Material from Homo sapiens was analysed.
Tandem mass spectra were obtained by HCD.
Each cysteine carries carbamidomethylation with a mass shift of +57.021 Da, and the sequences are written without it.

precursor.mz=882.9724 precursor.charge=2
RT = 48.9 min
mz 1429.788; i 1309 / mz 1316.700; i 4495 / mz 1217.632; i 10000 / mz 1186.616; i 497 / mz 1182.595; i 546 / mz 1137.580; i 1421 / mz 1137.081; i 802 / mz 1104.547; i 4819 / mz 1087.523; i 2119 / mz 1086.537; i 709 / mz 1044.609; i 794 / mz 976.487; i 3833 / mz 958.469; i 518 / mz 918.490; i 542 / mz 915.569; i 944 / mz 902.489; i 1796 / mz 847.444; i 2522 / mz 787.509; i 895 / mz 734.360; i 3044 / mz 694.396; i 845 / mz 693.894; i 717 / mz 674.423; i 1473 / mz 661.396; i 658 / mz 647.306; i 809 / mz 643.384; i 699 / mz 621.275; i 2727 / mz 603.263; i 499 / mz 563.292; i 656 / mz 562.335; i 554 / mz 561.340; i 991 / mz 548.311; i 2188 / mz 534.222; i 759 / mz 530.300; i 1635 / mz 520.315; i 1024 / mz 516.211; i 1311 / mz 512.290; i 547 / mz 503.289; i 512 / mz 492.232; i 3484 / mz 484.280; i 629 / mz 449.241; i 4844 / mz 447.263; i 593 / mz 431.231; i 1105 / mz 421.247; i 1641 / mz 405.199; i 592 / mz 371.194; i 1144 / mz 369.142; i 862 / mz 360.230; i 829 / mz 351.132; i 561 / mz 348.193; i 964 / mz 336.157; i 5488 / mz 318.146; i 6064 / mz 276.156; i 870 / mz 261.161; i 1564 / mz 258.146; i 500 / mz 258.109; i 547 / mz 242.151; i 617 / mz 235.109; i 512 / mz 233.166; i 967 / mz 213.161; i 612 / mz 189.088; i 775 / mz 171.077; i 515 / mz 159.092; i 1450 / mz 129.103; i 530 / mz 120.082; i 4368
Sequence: TSFLVLQEILESEEK, very high
Molecular formula: C79H129N17O28 | Mass error: +6.2 ppm | Cleavages seen: 12 of 14 | Protein: PDZ and LIM domain protein 1 (PDLIM1, O00151) | Protein's organism: Homo sapiens
Explained peaks: 120.082 -> immonium F; 129.103 -> y1-H2O; 171.077 -> b2-H2O; 189.088 -> b2; 213.161 -> internal LV; 233.166 -> internal FL-CO; 235.109 -> internal SF; 242.151 -> internal LQ; 258.109 -> internal QE; 258.146 -> y2-H2O; 261.161 -> internal FL; 276.156 -> y2; 318.146 -> b3-H2O; 336.157 -> b3; 348.193 -> internal SFL; 360.230 -> internal FLV; 371.194 -> internal LQE; 405.199 -> y3; 421.247 -> a4; 431.231 -> b4-H2O; 447.263 -> internal SFLV; 449.241 -> b4; 484.280 -> internal LQEI; 492.232 -> y4; 520.315 -> a5; 530.300 -> b5-H2O; 548.311 -> b5; 603.263 -> y5-H2O; 621.275 -> y5; 643.384 -> b6-H2O; 661.396 -> b6; 734.360 -> y6; 847.444 -> y7; 918.490 -> b8; 958.469 -> y8-H2O; 976.487 -> y8; 1086.537 -> y9-H2O; 1087.523 -> y9-NH3; 1104.547 -> y9; 1217.632 -> y10; 1316.700 -> y11; 1429.788 -> y12